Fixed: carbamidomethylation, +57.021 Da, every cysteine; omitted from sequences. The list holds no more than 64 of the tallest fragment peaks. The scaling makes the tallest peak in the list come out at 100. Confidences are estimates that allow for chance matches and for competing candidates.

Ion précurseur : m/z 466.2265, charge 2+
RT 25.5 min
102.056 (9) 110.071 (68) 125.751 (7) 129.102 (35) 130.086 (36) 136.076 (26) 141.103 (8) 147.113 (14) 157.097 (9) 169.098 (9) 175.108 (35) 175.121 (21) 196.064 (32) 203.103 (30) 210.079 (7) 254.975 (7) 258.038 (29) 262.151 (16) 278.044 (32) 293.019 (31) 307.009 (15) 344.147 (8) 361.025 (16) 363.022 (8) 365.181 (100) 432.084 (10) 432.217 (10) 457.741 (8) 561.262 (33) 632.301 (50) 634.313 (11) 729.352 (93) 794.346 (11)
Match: TTPAEQER
Confidence in the match: 99%
Not ruled out: none
PTMs: none
Molecular formula: C37H62N12O16
Monoisotopic mass: 930.4407 Da
Precursor error: -2.4 ppm
Bonds covered: 5 of 7
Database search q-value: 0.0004
From protein: Periodic tryptophan protein 2 homolog (Pwp2, Q8BU03)
Protein positions: 261-268
Taxon: Mus musculus
Measured neutral mass: 930.438 Da
Order taken from the database: Q6-E7
Explained peaks:
102.056,imm E
141.103,int PA-CO
169.098,int PA
175.108,a2
175.121,y1
203.103,b2
365.181,y6++
432.217,y3
561.262,y4
632.301,y5
729.352,y6

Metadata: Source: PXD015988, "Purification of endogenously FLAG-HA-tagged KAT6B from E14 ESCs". Source species: Mus musculus. Conditions of this sample: strain: E14 embryonic stem cells; material: nuclear extract; genotype: endogenous N-terminal FLAG-HA-tagged Kat6b; treatment: FLAG affinity purification, bait KAT6B; extract: anti-FLAG pull-down eluate, in-gel trypsin digest. Digestion: trypsin. The spectra come from Orbitrap Fusion Lumos, and fragmentation was by HCD.